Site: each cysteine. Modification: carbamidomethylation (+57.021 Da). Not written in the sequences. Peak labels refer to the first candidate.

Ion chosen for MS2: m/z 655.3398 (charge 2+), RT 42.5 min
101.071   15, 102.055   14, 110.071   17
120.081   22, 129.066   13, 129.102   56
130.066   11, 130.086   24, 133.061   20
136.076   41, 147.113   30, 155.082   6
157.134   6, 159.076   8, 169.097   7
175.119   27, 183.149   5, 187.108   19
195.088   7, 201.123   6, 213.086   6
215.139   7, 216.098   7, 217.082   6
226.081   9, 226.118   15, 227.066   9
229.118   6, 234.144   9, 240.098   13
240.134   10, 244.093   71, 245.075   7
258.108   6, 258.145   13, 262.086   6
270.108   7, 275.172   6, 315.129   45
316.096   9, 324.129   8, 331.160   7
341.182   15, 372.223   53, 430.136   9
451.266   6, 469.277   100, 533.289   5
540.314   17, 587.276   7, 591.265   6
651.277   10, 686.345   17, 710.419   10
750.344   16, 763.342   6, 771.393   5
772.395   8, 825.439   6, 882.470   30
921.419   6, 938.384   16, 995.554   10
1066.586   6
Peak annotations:
ion	m/z
y1 +K	147.113
y2 +Q	275.172
y3 +P	372.223
y4 +P	469.277
y5 +A	540.314
y7 +GI	710.419
y8 +D	825.439
y9 +G	882.470
y10 +L	995.554
y11 +A	1066.586
b2 +DQ	244.093
b3 +A	315.129
y1-H2O	129.102
y1-NH3	130.086
y2-NH3	258.145
y4-H2O	451.266
b2-H2O	226.081
b2-NH3	227.066
a2	216.098
int. AP	169.097
int. PQ	226.118
imm Q	101.071
Rank 1: DQALGDGIAPPQK
Confidence in the match: very high, 99%
Chemical formula: C56H92N16O20 | Calculated monoisotopic mass: 1308.6674 Da | Explained intensity: 54% | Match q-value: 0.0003 | From protein: Ubiquitin carboxyl-terminal hydrolase 42 (USP42, Q9H9J4) | Residues: 79-91 | Organism: Homo sapiens

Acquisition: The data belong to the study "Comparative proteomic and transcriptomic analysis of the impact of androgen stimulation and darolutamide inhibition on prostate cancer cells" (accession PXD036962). Organism: Homo sapiens. Conditions of this sample: strain: VCaP; material: prostate cancer cell line. The protein sample was treated with trypsin for digestion. Peptides were fragmented with HCD and the spectra were recorded on Q Exactive Plus.